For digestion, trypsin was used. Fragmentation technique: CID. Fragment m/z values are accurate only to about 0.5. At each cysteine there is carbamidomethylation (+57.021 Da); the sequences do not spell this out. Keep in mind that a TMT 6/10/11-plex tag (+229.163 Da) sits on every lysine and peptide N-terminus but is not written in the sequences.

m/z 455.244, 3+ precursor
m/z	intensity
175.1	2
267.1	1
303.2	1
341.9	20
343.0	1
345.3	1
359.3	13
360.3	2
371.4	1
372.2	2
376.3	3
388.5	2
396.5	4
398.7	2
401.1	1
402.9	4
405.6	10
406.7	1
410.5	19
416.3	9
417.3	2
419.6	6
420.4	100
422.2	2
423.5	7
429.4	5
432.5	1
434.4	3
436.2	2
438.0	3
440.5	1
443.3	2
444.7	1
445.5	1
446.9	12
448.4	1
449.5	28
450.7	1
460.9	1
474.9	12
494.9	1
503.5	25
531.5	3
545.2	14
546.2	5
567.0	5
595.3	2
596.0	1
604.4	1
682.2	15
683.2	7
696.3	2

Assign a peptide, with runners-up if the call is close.
EPPEHELQR - firm

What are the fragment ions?
341.9 y5^2+ or b4^2+
359.3 b1
360.3 b1 isotope
410.5 b5^2+
416.3 y3
417.3 y3 isotope
449.5 prec-H2O^3+
474.9 b6^2+
503.5 y8^2+
545.2 y4
546.2 y4 isotope
595.3 b8^2+
682.2 b4 or y5

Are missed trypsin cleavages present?
Count: 0.

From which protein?
Retinitis pigmentosa 9 protein homolog (rp9, P97762), residues 12 to 20.